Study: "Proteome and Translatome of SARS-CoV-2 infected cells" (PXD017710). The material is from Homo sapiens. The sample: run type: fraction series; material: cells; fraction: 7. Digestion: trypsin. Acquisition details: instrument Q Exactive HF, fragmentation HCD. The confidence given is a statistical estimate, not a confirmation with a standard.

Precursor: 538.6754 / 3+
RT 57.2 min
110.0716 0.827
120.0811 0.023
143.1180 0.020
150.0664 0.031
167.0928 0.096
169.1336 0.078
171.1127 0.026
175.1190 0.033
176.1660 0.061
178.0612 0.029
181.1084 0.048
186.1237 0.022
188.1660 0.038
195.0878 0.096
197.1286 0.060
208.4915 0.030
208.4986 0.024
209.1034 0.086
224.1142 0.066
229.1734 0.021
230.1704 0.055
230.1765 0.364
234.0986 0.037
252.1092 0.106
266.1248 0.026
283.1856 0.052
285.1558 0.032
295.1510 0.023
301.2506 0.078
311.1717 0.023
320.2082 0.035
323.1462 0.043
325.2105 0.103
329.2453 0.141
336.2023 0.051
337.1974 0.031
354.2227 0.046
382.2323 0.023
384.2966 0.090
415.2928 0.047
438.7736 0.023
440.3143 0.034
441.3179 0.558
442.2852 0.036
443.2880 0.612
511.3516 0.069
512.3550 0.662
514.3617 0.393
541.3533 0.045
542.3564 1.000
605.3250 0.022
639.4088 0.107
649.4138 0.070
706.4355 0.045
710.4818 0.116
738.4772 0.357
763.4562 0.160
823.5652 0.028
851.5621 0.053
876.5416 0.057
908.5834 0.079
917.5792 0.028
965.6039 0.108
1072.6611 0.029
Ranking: not identified
Neutral mass: 1613.004 Da